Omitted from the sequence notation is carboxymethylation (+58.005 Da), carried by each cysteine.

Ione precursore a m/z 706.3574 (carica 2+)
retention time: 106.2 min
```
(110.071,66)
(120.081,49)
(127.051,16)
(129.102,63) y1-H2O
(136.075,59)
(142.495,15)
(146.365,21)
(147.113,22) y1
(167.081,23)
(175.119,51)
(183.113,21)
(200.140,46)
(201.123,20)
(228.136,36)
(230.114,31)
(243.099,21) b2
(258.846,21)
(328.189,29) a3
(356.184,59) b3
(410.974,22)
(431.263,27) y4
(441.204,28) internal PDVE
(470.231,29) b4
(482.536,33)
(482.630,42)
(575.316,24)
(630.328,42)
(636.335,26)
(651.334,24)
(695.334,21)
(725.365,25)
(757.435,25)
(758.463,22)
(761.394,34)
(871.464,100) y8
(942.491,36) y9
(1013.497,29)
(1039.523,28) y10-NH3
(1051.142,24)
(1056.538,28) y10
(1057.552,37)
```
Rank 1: (+27.99)-VDINAPDVEVQGK
Certainty: fairly high
PTMs: formylation on the N-terminus
Chemical formula: C60H98N16O23
Error: +0.8 ppm
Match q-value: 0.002
Protein's organism: Homo sapiens
Observed mass: 1410.700 Da

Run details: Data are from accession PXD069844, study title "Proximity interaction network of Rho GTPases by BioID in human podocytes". Source species: Homo sapiens. BioID proximity labelling in immortalized human podocytes with BirA-tagged RhoA, Rac1 and Cdc42 baits. Baits cover wild-type, nucleotide-free and constitutively active forms to map interactors of each nucleotide state. Experimental condition: material: immortalized podocytes, streptavidin pulldown; treatment: BioID bait Cdc42; genotype: wild type. enzyme=trypsin. MS/MS acquired on Orbitrap Fusion.